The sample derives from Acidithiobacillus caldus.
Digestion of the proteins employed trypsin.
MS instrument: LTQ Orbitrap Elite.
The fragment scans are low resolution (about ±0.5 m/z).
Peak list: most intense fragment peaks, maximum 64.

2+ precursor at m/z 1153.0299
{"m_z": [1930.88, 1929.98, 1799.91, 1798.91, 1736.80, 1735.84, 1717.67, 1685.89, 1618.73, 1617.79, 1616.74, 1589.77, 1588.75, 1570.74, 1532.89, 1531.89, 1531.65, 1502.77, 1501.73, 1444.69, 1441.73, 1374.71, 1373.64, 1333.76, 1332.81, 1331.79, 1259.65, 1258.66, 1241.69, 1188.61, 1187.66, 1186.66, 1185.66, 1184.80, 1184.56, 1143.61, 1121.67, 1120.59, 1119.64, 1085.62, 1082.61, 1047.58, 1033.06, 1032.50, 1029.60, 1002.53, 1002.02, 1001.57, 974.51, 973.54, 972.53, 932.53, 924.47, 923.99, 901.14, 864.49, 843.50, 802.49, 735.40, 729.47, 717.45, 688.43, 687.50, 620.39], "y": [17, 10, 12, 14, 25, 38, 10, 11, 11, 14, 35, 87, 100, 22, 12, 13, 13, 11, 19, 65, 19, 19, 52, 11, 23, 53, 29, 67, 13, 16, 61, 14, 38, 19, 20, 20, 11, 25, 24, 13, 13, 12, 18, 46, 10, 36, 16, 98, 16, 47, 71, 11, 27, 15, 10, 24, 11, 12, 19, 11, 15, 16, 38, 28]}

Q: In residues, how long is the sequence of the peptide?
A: Residue count: 22.

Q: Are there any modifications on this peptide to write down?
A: No.

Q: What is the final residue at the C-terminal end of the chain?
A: K, that is, lysine.

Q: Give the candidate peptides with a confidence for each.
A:
  AAVAEQFGSADAWHEDLMSAAK (confidence 0.99)

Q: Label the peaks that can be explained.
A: y15 = 1588.75 | y9 = 1001.57 | y15 13C = 1589.77 | y11 = 1258.66 | y13 = 1444.69 | y10 = 1187.66 | y12 = 1373.64 | y19(2+) = 1032.50 | y16 = 1735.84 | y12(2+) = 687.50 | y11 13C = 1259.65 | y6 = 620.39 | y16 13C = 1736.80 | y8 = 864.49 | b15 = 1570.74 | y7 = 735.40 | b14 = 1441.73 | y12 13C = 1374.71 | y10 13C = 1188.61 | b7 = 717.45 | b17 = 1798.91 | y14 = 1531.65 | b17 13C = 1799.91 | b11 = 1047.58 | b9-18 = 843.50 | b10 = 932.53 | b16 = 1685.89 | b18 = 1929.98 | b11-18 = 1029.60